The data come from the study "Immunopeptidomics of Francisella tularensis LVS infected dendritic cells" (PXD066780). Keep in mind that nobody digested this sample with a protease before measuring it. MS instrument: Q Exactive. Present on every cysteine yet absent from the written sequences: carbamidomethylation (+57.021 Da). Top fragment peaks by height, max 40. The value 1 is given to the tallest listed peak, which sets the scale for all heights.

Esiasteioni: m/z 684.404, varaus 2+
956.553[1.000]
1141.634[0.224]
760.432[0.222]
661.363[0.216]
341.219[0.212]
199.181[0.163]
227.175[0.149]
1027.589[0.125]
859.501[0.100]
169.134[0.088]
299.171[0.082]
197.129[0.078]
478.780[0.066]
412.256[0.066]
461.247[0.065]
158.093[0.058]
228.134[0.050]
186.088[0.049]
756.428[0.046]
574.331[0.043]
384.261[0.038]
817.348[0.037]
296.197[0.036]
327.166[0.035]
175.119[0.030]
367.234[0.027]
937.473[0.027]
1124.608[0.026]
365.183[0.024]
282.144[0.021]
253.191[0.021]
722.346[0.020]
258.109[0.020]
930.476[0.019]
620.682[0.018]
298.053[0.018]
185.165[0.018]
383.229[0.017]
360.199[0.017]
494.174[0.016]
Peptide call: LLNAPVVSITQGR [0.99]
PTMs: none | Formula: C60H106N18O18 | Theoretical neutral mass: 1366.7932 Da | Intensity explained: 91% | Source protein: L-amino-acid oxidase (Il4i1, O09046) | Taxon: Mus musculus | Observed mass: 1366.793 Da | Residues the ladder does not order: Q11-G12
Peak identities:
956.553[1.000] y(9)+
1141.634[0.224] y(11)+
760.432[0.222] y(7)+
661.363[0.216] y(6)+
341.219[0.212] b(3)+
199.181[0.163] a(2)+
227.175[0.149] b(2)+
1027.589[0.125] y(10)+
859.501[0.100] y(8)+
169.134[0.088] PV-CO internal
299.171[0.082] LNA internal
197.129[0.078] PV internal
478.780[0.066] y(9)++
412.256[0.066] b(4)+
461.247[0.065] y(4)+
158.093[0.058] y(1)-NH3+
228.134[0.050] LN internal
186.088[0.049] NA internal
756.428[0.046] n/a
574.331[0.043] y(5)+
384.261[0.038] a(4)+
817.348[0.037] n/a
296.197[0.036] PVV internal
327.166[0.035] n/a
175.119[0.030] y(1)+
367.234[0.027] APVV internal
937.473[0.027] n/a
1124.608[0.026] y(11)-NH3+
365.183[0.024] n/a
282.144[0.021] n/a
253.191[0.021] n/a
722.346[0.020] n/a
258.109[0.020] n/a
930.476[0.019] n/a
620.682[0.018] n/a
298.053[0.018] n/a
185.165[0.018] n/a
383.229[0.017] PVVS internal
360.199[0.017] y(3)+
494.174[0.016] n/a